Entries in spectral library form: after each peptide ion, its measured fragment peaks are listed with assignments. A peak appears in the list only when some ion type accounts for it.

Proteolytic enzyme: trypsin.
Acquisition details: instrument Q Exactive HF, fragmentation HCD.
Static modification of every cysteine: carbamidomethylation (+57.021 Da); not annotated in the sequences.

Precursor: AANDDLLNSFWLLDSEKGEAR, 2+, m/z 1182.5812
-----
175.1193	11 "y1"
230.0774	11 "internal ND"
246.1564	26 "y2"
344.1469	7 "internal DDL"
345.1046	19 "internal NDD"
372.1513	10 "b4"
416.1411	9 "internal ANDD"
432.2210	27 "y4"
458.1859	9 "internal NDDL"
469.1674	11 "b5-18"
470.1533	7 "b5-17"
487.1791	26 "b5"
560.3167	27 "y5"
572.2693	10 "a6"
582.2510	8 "b6-18"
583.2378	15 "b6-17"
600.2629	22 "b6"
689.3594	9 "y6"
696.3211	10 "b7-17"
713.3480	11 "b7"
776.3913	84 "y7"
826.4077	7 "y14^2"
882.9506	7 "y15^2"
891.4185	58 "y8"
914.4238	8 "b9"
939.4954	9 "y16^2"
1004.5029	70 "y9"
1117.5875	78 "y10"
1174.0712	14 "parent-17^2"
1303.6670	92 "y11"
1450.7351	54 "y12"
1455.7390	8 "b13-18"
1519.7446	17 "y13-18"
1537.7688	68 "y13"
1633.8015	8 "y14-18"
1634.7874	22 "y14-17"
1651.8099	100 "y14"
1747.8737	9 "y15-17"
1764.8988	48 "y15"
1877.9830	10 "y16"
-----
Confidence: very strong